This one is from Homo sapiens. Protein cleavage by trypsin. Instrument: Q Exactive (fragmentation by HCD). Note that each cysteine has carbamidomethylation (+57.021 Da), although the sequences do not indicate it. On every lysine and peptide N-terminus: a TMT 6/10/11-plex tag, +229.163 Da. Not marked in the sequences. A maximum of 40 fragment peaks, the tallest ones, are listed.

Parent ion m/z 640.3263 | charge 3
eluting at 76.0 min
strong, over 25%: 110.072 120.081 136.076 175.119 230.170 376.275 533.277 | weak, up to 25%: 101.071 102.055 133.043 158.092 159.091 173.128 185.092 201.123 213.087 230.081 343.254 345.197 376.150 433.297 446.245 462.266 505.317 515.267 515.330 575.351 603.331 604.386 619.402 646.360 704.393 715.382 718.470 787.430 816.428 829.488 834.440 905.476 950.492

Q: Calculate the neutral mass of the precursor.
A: It comes to 1917.957 Da, via (m/z − 1.00728) × 3.

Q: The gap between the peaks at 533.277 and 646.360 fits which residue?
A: A difference of 113.083 is observed; it matches leucine or isoleucine (L/I), residue mass 113.084.

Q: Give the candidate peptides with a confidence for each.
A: N[Deamidated]TSISTAYM[Oxidation]ELSSLR (near certain)

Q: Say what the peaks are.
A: 102.055 [immonium E]; 136.076 [immonium Y]; 158.092 [y(1)-NH3]; 173.128 [int(SI-CO)]; 175.119 [y(1)]; 201.123 [int(SI)]; 230.170 [tag ion]; 345.197 [b(1)]; 446.245 [b(2)]; 462.266 [y(4)]; 515.267 [b(3)-H2O]; 533.277 [b(3)]; 575.351 [y(5)]; 646.360 [b(4)]; 704.393 [y(6)]; 715.382 [b(5)-H2O]; 787.430 [y(7)-CH4SO]; 816.428 [b(6)-H2O]; 834.440 [b(6)]; 905.476 [b(7)]; 950.492 [y(8)-CH4SO]

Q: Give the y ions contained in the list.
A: y1, y4, y5 and y6.

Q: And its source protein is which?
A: Immunoglobulin heavy variable 1-8 (IGHV1-8, P0DP01), residues 92 to 106.

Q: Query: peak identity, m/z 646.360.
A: The peak at m/z 646.360 is b(4): the first 4 residues (NTSI), charge 1+.